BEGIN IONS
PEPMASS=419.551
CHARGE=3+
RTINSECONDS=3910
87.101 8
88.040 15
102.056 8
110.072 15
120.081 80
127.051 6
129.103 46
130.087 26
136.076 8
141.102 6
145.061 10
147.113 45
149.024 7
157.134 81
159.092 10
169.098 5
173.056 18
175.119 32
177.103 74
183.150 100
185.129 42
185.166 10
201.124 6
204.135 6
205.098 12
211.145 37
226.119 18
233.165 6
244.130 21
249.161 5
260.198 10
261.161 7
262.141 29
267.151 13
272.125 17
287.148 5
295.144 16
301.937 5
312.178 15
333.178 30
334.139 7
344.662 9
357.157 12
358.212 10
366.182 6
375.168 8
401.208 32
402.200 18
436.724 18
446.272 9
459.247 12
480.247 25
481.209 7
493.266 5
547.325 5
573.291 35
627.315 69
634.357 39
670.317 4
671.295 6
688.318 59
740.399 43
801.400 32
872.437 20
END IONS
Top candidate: DGVLALDNFHR 99%
PTMs: none
Chemical formula: C55H85N17O17
Monoisotopic mass: 1255.6309 Da
Bonds covered: 9 of 10
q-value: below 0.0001
Source protein: Protein unc-13 homolog D (UNC13D, Q70J99)
Observed mass: 1255.631 Da
Order taken from the database: D1-G2
Ions assigned: 88.040 -> a1; 110.072 -> imm(H); 120.081 -> imm(F); 145.061 -> a2; 173.056 -> b2; 175.119 -> y1; 244.130 -> a3; 272.125 -> b3; 287.148 -> y4^2; 312.178 -> y2; 344.662 -> y5^2; 401.208 -> y6^2; 436.724 -> y7^2; 459.247 -> y3; 493.266 -> y8^2; 573.291 -> y4; 671.295 -> y5-NH3; 688.318 -> y5; 801.400 -> y6; 872.437 -> y7

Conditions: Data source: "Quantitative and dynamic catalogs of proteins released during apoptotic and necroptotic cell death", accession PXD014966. Sample species: Homo sapiens. Experimental condition: time: 7 h; method: label-free. Proteins were proteolysed with trypsin. Fragmented by HCD.